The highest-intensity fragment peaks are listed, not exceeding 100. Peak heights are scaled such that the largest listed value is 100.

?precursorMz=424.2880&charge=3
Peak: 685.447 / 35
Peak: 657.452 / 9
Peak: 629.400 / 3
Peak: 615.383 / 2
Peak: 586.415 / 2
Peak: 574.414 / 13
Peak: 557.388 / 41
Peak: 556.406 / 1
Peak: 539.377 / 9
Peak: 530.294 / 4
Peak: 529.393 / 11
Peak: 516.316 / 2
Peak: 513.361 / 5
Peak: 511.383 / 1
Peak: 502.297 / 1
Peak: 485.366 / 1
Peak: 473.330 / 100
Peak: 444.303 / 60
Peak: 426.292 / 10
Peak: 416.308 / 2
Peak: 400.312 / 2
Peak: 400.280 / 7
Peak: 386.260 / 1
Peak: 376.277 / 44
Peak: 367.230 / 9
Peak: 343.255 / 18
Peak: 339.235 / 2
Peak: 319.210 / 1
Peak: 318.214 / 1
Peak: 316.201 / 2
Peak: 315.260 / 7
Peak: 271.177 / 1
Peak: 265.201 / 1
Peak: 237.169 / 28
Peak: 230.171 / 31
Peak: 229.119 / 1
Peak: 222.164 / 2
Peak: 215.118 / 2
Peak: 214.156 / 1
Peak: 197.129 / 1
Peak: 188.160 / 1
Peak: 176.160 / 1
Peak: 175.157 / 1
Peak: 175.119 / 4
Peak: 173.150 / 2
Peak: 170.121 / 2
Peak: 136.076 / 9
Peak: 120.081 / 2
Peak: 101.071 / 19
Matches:
1. [TMT6plex]-ITIQIPK[TMT6plex] (prob. 50%)
2. [TMT6plex]-LTIQLPK[TMT6plex] (prob. 50%)
Neutral mass: 1269.842 Da
Explained peaks (top candidate):
mz,ion
473.330,y2+
444.303,b2+
376.277,y1+
557.388,b3+
685.447,b4+
230.171,whole tag
237.169,y2++
101.071,Imm-Q
343.255,b1+
529.393,a3+
426.292,b2-H2O+
539.377,b3-H2O+
657.452,a4+
315.260,a1+
416.308,a2+
586.415,y3+

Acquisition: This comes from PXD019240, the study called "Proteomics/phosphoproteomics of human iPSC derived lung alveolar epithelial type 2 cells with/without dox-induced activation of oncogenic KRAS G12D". The biological source of the sample is Homo sapiens. Conditions of this sample: strain: iPSC line with NKX2-1 GFP and SFTPC tdTomato reporters; material: iPSC-derived alveolar epithelial type 2 cells; genotype: doxycycline-inducible KRAS G12D in AAVS1; extract: whole proteome; tmt mix: doxycycline vs vehicle. The protein sample was treated with trypsin for digestion. Recorded on Q Exactive HF-X. Multiply charged fragments may be listed at their singly charged m/z, since the data were charge-deconvoluted.